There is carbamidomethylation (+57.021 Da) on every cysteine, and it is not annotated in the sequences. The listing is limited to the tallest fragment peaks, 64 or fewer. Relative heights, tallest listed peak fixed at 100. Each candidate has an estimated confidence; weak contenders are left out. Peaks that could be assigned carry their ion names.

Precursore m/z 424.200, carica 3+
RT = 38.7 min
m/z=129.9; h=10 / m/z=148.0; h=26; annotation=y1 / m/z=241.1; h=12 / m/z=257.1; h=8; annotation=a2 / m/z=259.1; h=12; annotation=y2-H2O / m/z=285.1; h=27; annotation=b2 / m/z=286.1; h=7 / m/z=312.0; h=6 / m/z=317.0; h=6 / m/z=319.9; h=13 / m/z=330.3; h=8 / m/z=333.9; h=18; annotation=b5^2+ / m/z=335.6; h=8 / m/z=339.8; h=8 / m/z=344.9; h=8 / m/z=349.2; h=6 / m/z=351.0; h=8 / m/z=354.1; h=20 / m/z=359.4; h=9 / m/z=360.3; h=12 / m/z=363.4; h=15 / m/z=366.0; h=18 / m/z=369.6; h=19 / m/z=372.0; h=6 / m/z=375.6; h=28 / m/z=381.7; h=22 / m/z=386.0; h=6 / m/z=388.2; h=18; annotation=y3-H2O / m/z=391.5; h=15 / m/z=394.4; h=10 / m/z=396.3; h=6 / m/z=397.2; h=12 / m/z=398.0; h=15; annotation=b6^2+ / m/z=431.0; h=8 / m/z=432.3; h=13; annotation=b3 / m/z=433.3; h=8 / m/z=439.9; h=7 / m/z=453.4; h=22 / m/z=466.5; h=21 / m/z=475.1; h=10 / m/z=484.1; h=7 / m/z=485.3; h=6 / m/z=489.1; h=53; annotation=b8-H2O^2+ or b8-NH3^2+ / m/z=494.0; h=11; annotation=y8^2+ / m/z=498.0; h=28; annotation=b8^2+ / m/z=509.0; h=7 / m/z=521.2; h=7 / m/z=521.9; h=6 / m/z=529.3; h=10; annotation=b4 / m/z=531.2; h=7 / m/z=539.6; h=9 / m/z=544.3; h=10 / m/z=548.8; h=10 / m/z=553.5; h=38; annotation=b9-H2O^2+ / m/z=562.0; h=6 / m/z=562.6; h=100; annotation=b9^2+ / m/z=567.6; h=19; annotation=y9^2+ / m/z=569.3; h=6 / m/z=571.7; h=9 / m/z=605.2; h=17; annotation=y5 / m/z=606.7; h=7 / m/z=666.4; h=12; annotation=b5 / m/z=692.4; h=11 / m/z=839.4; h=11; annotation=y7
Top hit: HFFPHKAEEE
Conf.: 99%
Alternative assignments: n/a
Molecular formula: C59H79N15O17; Monoisotopic mass: 1269.5778 Da; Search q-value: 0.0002; Organism: Schizosaccharomyces pombe

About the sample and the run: Source species: Schizosaccharomyces pombe OY26. Recorded for this sample: strain: oy26; material: whole cell lysate; extract: in-gel digest with GluC. Proteolytic enzyme: Glu-C. Mass spectrometer LTQ Orbitrap Elite, fragmentation CID. Low-resolution MS/MS; allow 0.5 m/z on fragment masses.